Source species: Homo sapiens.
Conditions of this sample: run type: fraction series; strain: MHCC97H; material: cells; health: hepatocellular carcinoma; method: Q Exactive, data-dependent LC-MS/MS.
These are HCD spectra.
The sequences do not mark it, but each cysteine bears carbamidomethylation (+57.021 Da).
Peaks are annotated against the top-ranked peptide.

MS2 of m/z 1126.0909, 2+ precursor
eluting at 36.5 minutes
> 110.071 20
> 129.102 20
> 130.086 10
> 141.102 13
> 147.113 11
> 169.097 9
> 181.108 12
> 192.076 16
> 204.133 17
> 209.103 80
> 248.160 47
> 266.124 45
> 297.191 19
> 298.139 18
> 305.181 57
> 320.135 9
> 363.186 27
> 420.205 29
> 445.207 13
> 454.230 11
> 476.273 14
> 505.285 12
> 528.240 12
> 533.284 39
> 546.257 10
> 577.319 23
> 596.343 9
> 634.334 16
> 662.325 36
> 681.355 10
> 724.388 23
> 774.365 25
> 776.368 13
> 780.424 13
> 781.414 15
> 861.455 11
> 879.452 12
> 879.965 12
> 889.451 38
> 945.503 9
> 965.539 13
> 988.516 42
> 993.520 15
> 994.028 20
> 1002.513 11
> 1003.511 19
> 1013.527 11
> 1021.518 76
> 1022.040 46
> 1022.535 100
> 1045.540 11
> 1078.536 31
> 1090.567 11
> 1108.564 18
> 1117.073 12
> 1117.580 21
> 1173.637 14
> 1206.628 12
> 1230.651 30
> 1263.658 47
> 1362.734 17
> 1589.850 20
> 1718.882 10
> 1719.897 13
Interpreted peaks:
m/z 204.13: y2 +KG
m/z 305.18: y3 +T
m/z 634.33: y6 +TID
m/z 781.41: y7 +F
m/z 1078.54: y10 +PAE
m/z 1206.63: y11 +K
m/z 1263.66: y12 +G
m/z 1362.73: y13 +V
m/z 1589.85: y16 +GGL
m/z 993.52: y20 2+
m/z 1022.04: y21 2+ +G
m/z 1090.57: y22 2+ +H
m/z 209.10: b2 +AH
m/z 266.12: b3 +G
m/z 533.28: b6 +PGL
m/z 662.33: b7 +E
m/z 776.37: b9 +GG
m/z 889.45: b10 +L
m/z 988.52: b11 +V
m/z 1045.54: b12 +G
m/z 1173.64: b13 +K
m/z 1718.88: b18
m/z 1013.53: y21-NH3 2+
m/z 181.11: a2
m/z 505.29: a6
m/z 861.46: a10
m/z 1117.07: prec-H2O 2+
m/z 1117.58: prec-NH3 2+
m/z 141.10: PA-CO internal
m/z 169.10: PA internal
m/z 297.19: KPA internal
m/z 298.14: PAE internal
m/z 445.21: PAEF internal
m/z 454.23: PGLEG internal
m/z 546.26: PAEFT internal
m/z 110.07: imm H
m/z 994.03: y20 2+ 13C
m/z 1022.54: y21 2+ 13C
m/z 1719.90: b18 13C
Peptide call: AHGPGLEGGLVGKPAEFTIDTKG [confident, 99%]
PTMs: none
Elemental formula: C100H159N27O32
Calculated mass: 2250.1644 Da
Mass error: +1.2 ppm
Bond coverage: 15 of 22
Source protein: Filamin-B (FLNB, O75369)
Protein positions: 1045-1067
Protein's organism: Homo sapiens
Observed mass: 2250.167 Da